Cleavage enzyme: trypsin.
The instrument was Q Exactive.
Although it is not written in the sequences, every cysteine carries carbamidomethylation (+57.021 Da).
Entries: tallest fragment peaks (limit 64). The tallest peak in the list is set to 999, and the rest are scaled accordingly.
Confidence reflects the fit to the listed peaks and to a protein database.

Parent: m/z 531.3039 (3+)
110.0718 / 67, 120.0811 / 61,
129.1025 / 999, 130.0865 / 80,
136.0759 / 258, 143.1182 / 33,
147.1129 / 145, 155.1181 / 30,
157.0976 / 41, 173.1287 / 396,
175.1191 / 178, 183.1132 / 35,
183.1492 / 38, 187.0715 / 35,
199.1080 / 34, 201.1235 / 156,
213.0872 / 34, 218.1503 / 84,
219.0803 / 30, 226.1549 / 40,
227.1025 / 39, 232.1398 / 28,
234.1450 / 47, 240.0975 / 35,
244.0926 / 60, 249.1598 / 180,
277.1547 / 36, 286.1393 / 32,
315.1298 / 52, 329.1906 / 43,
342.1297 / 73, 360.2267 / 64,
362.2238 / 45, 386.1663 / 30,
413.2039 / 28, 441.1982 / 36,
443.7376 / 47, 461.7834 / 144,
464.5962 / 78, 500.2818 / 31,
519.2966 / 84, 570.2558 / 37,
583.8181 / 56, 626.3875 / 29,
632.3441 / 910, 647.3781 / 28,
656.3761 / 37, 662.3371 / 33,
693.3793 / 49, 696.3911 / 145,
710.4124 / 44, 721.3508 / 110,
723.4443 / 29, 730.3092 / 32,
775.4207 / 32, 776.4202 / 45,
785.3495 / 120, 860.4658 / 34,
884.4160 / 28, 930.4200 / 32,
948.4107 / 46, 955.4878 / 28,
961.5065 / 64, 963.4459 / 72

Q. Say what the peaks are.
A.
173.1287 → a2
175.1191 → y1
183.1132 → b2-H2O
201.1235 → b2
232.1398 → y2
329.1906 → y3
342.1297 → internal PED
441.1982 → internal PEDV
461.7834 → y9²⁺
464.5962 → y13³⁺
519.2966 → y10²⁺
583.8181 → y11²⁺
693.3793 → y7-NH3
696.3911 → y13²⁺
710.4124 → y7

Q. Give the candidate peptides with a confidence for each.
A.
1. TVKPEDVLGAPRPGR [almost certain, 99%]